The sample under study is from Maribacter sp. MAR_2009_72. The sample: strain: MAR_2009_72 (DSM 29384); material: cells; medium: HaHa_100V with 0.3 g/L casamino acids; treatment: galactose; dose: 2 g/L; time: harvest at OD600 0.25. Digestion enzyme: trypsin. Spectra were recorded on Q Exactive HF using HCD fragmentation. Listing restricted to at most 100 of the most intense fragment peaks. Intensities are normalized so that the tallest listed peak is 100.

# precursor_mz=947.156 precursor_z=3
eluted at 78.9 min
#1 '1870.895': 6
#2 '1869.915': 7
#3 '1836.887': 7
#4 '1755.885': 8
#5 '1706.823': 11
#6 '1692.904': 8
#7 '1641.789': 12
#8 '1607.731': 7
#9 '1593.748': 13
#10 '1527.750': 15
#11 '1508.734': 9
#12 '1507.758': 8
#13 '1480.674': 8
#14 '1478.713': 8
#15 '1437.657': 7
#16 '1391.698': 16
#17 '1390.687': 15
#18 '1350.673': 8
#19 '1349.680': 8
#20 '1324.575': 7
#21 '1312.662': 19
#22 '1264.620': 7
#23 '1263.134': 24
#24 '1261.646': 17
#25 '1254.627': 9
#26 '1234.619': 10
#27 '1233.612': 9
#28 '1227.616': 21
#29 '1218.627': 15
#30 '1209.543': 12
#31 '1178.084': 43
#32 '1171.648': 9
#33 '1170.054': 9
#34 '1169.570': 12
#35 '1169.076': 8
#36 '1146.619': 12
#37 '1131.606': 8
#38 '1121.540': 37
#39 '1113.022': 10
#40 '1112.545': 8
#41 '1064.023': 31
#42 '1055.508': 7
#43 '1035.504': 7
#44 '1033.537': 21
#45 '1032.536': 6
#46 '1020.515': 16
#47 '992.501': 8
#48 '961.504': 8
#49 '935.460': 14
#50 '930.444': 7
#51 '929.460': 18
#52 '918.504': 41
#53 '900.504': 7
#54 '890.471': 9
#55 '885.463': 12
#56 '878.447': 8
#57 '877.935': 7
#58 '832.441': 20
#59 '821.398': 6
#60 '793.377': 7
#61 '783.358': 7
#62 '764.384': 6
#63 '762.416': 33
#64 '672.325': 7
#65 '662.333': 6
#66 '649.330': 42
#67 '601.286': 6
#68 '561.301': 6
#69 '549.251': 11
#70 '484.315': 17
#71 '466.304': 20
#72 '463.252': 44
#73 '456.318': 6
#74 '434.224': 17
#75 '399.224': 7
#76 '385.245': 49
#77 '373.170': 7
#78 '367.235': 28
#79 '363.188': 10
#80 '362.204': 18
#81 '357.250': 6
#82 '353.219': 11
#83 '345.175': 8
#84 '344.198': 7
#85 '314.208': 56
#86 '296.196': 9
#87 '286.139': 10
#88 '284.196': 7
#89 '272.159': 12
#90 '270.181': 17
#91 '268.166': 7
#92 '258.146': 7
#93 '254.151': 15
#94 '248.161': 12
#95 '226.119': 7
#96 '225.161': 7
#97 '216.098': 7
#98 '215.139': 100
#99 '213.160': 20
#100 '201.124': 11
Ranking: {"TIVAVLDSGIDLNHEDLDGVLWTNTK isolated at M+1": 0.90}
Modified residues: none
Elemental formula: C125H200N32O43
Monoisotopic mass: 2837.4447 Da
Measured neutral mass: 2838.446 Da (M+1 peak)
Order taken from the database: T1-I2, G9-I10, G19-V20, T25-K26
Annotation: 213.160 int IV | 215.139 b2 | 216.098 int TN | 248.161 y2 | 258.146 int SGI | 270.181 int VAV | 284.196 int IVA | 286.139 int GID | 296.196 b3-H2O | 314.208 b3 | 344.198 y3-H2O | 345.175 y3-NH3 | 357.250 a4 | 362.204 y3 | 367.235 b4-H2O | 373.170 int LDSG | 385.245 b4 | 399.224 int AVLD | 456.318 a5 | 463.252 y4 | 466.304 b5-H2O | 484.315 b5 | 649.330 y5 | 762.416 y6 | 764.384 y13^2+ | 821.398 y14^2+ | 877.935 y15^2+ | 900.504 y8-H2O | 918.504 y8 | 935.460 y16^2+ | 1020.515 y18^2+ | 1033.537 y9 | 1055.508 y19-NH3^2+ | 1064.023 y19^2+ | 1113.022 y20-NH3^2+ | 1121.540 y20^2+ | 1146.619 y10 | 1169.076 y21-H2O^2+ | 1169.570 y21-NH3^2+ | 1178.084 y21^2+ | 1227.616 y22^2+ | 1254.627 y23-NH3^2+ | 1261.646 y11 | 1263.134 y23^2+ | 1312.662 y24^2+ | 1390.687 y12 | 1391.698 y12 M+1 | 1527.750 y13 | 1641.789 y14 | 1869.915 y16